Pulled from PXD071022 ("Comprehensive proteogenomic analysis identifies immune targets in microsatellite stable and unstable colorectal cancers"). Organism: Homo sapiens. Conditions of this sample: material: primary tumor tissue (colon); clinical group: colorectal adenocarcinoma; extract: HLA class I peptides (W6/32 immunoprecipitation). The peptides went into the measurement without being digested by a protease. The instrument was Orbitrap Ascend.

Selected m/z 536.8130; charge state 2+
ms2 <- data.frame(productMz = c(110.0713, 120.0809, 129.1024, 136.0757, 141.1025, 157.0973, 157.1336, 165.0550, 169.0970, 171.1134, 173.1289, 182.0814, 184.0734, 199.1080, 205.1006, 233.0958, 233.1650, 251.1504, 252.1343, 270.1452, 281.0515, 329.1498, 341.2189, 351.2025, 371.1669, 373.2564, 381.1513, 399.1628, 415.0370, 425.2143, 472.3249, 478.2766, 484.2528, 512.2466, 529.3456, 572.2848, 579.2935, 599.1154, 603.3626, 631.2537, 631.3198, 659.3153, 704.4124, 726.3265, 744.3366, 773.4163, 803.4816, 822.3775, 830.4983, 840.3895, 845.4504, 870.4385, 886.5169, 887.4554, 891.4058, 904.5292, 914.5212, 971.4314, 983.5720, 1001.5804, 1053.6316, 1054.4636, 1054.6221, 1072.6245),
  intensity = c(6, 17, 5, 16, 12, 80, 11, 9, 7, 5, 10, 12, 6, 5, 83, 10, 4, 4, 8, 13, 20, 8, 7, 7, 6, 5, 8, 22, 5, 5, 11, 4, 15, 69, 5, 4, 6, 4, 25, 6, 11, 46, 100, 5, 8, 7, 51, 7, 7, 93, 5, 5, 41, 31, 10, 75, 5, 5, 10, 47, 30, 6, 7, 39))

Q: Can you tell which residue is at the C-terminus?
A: Valine, symbol V.

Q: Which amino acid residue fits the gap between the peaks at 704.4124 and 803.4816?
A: The distance between the peaks is 99.0692, which fits the residue mass of valine (V), 99.0684.

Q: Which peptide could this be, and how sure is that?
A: APTVTMVRVV
P(correct): 99%

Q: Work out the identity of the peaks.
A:
- 373.2564: y3 +RVV
- 472.3249: y4 +V
- 603.3626: y5 +M
- 704.4124: y6 +T
- 803.4816: y7 +V
- 904.5292: y8 +T
- 1001.5804: y9 +P
- 169.0970: b2 +AP
- 270.1452: b3 +T
- 478.2766: b9²⁺
- 886.5169: y8-H2O
- 983.5720: y9-H2O
- 252.1343: b3-H2O
- 351.2025: b4-H2O
- 141.1025: a2
- 1072.6245: p
Apparently also in the isolation window: TMSSSHLFY (2+, m/z 536.74): y1 182.0814, b2 233.0958, y2 329.1498, y4 579.2935, b6 631.2537, b7 744.3366, y7 840.3895, b8 891.4058, y8 971.4314